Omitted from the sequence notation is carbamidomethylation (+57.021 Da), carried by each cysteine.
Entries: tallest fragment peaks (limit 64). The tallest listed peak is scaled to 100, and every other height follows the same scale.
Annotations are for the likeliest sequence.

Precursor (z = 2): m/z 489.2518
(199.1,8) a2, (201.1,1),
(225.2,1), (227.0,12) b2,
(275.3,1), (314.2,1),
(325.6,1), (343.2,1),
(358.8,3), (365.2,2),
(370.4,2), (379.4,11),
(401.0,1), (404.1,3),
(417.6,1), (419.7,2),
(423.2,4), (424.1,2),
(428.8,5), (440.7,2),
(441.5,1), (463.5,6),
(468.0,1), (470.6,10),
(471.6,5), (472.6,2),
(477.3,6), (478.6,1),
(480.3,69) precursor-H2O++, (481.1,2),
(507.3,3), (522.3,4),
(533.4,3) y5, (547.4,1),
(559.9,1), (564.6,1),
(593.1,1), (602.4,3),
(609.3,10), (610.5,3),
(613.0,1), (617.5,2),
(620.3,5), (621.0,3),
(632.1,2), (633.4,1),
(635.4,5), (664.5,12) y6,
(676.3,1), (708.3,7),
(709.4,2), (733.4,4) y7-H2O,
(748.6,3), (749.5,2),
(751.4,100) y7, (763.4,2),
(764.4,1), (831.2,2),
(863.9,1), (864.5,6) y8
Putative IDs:
* ILSMEEAGK: 0.99
Calculated mass: 976.4899 Da; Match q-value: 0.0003

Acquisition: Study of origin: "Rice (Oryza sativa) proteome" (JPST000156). The sample was sourced from Oryza sativa. Sample details: material: undifferentiated cultured cells; extract: tryptic digest. enzyme=trypsin. Which instrument? LTQ Orbitrap. MS2 resolution: low (0.5 m/z tolerance).